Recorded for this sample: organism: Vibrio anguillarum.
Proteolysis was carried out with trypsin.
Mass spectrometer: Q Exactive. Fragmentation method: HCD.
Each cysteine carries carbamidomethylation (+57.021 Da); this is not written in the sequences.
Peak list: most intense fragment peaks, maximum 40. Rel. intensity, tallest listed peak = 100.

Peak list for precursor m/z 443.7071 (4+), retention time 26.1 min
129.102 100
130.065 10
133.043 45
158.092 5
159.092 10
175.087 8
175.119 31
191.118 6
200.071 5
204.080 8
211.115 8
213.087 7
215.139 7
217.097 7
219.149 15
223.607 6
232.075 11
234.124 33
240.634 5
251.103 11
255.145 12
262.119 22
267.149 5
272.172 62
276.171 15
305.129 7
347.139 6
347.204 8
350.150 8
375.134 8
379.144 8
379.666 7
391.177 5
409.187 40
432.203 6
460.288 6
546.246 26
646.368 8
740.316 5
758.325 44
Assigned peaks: y1 at 175.119; y2 at 272.172; y3 at 432.203; y5 at 546.246; y7 at 758.325; y7++ at 379.666; b2 at 262.119; b3 at 409.187; y1-NH3 at 158.092; y2-NH3 at 255.145; y7-H2O at 740.316; b3-H2O at 391.177; a2 at 234.124; int CA-CO at 204.080; int PD at 213.087; int CA at 232.075; int FK at 276.171; int CAF at 379.144; imm C(cam) at 133.043
Best match: NFFVCAFKPDGGCPR - almost certain
Formula: C79H114N22O21S2; Calculated mass: 1770.7970 Da; Precursor error: +1.3 ppm; Explained intensity: 61%; Bond coverage: 7 of 14; Residues the ladder does not order: N1-F2, V4-K8, P9-D10